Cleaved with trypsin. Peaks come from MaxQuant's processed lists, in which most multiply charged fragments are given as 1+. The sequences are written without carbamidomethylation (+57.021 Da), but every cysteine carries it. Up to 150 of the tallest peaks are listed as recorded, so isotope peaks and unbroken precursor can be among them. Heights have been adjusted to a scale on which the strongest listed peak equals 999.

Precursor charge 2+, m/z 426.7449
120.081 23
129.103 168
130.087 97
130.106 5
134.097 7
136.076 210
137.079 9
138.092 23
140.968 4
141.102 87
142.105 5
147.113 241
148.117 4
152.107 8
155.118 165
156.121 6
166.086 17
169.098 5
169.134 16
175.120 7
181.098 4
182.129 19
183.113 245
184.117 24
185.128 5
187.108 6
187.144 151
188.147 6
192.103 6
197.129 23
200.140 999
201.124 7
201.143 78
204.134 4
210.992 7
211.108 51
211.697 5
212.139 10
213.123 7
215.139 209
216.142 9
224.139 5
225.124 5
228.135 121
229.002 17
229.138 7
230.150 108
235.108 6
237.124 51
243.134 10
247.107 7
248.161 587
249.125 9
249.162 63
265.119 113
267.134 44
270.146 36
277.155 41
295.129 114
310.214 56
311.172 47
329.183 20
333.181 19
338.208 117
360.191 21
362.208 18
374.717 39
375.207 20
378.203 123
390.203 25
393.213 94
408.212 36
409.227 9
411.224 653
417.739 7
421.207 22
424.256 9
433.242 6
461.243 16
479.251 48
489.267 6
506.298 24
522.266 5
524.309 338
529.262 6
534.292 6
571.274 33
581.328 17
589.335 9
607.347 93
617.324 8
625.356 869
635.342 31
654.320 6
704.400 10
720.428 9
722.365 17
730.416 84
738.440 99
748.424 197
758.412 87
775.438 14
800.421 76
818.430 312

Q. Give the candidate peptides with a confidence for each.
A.
- NLTLYTK (confidence 0.99)

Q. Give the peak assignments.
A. 147.113 is y(1) +K | 248.161 is y(2) +T | 411.224 is y(3) +Y | 524.309 is y(4) +L | 625.356 is y(5) +T | 738.440 is y(6) +L | 228.135 is b(2) +NL | 329.183 is b(3) +T | 129.103 is y(1)-H2O | 130.087 is y(1)-NH3 | 230.150 is y(2)-H2O | 393.213 is y(3)-H2O | 506.298 is y(4)-H2O | 607.347 is y(5)-H2O | 720.428 is y(6)-H2O | 211.108 is b(2)-NH3 | 311.172 is b(3)-H2O | 424.256 is b(4)-H2O | 200.140 is a(2) | 417.739 is precursor-H2O^2 | 187.144 is int(LT-CO) | 197.129 is int(LT-H2O) | 215.139 is int(LT) | 237.124 is int(YT-CO) | 247.107 is int(YT-H2O) | 249.162 is int(LY-CO) | 265.119 is int(YT) | 277.155 is int(LY) | 360.191 is int(TLY-H2O) | 378.203 is int(TLY) | 479.251 is int(TLYT) | 136.076 is Imm-Y | 130.106 is y(1)-H2O iso1 | 137.079 is Imm-Y iso1 | 148.117 is y(1) iso1 | 188.147 is int(LT-CO) iso1 | 201.143 is a(2) iso1 | 216.142 is int(LT) iso1 | 229.138 is b(2) iso1

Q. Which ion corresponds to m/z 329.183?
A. That's b(3) at m/z 329.183, in other words the first 3 residues (NLT), charge 1+.

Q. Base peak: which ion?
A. The signal at m/z 200.140 is annotated a(2): the first 2 residues (NL), charge 1+, minus CO.